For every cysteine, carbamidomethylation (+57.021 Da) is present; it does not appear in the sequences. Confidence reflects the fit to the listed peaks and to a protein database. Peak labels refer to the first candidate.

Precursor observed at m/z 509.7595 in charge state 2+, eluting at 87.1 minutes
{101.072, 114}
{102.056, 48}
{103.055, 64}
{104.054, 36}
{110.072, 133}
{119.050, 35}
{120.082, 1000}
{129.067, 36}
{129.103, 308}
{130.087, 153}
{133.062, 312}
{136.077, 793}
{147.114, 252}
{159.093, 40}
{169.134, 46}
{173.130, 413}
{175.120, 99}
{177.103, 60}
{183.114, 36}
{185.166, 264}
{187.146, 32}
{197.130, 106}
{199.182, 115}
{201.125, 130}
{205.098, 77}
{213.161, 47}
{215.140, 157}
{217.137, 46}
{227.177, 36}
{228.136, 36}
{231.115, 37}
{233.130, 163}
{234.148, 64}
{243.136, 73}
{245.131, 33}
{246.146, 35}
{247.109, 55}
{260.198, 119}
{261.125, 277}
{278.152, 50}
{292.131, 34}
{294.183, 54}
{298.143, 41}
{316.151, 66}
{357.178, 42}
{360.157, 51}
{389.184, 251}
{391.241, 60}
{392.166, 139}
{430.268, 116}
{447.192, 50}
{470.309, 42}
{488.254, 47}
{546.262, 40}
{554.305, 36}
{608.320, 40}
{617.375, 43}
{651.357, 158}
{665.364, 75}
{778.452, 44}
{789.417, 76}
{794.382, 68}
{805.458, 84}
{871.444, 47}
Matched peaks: 104.054 imm(M), 120.082 imm(F), 129.103 y1-H2O, 130.087 y1-NH3, 136.077 imm(Y), 147.114 y1, 177.103 a2, 205.098 b2, 260.198 y2, 391.241 y3, 392.166 PYM internal, 554.305 y4, 651.357 y5, 871.444 y7
Sequence: FGYPYMLK (99%)
Elemental formula: C51H71N9O11S
Precursor mass error: +5.0 ppm
Cleavages seen: 7 of 7
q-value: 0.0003
From protein: Phosphoribosylaminoimidazole carboxylase (ADE2, Q92210)
Residues: 141-148
Species: Candida albicans
Precursor neutral mass: 1017.504 Da

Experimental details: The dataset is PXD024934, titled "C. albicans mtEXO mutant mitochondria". Source organism: Candida albicans. Sample details: material: isolated mitochondria; extract: FASP trypsin digest. Digestion enzyme: trypsin. MS2 spectra: HCD, acquired on LTQ Orbitrap Elite.